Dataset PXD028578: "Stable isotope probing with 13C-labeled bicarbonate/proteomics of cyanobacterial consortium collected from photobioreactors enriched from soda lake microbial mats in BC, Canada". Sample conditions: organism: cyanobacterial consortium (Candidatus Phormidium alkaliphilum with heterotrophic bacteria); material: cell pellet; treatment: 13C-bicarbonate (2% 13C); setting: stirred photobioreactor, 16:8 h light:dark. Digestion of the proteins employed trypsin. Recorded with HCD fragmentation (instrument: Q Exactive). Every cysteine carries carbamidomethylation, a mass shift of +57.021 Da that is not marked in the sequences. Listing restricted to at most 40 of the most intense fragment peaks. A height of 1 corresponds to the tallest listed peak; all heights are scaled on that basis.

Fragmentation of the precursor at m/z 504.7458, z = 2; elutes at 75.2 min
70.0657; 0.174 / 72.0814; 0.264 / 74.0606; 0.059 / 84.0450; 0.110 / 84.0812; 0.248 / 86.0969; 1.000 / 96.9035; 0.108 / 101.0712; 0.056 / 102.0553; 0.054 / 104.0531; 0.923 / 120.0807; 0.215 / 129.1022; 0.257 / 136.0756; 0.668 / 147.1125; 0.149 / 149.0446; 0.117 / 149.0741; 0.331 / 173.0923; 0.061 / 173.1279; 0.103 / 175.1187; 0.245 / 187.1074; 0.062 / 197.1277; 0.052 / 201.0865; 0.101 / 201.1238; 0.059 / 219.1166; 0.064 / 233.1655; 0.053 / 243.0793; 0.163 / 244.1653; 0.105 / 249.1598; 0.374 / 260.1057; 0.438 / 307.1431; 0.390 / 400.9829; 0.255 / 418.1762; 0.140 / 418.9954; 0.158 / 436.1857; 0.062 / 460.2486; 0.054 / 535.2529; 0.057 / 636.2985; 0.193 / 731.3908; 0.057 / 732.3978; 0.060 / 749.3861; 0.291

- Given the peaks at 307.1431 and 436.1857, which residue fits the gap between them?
  Peak-to-peak difference 129.0426; matches glutamate (E), residue mass 129.0426.

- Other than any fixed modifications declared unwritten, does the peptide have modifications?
  None.

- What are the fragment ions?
  72.0814 is imm V; 74.0606 is imm T; 84.0450 is imm E-H2O; 84.0812 is imm K-NH3; 86.0969 is imm L/I; 101.0712 is imm Q; 102.0553 is imm E; 104.0531 is imm M; 129.1022 is y(1)-H2O; 147.1125 is y(1); 173.1279 is internal TV-CO; 201.1238 is internal TV; 243.0793 is b(2)-NH3; 260.1057 is b(2); 307.1431 is y(2); 418.1762 is y(3)-H2O; 436.1857 is y(3); 535.2529 is y(4); 636.2985 is y(5); 749.3861 is y(6)

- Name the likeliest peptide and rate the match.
  #1 MQLTVECK | 99%

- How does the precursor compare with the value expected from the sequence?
  We calculate m/z 504.7463, so the error is -0.9 ppm.

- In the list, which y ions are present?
  y1, y2, y3, y4, y5 and y6.

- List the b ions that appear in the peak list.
  b2.

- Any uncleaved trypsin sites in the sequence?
  There are none.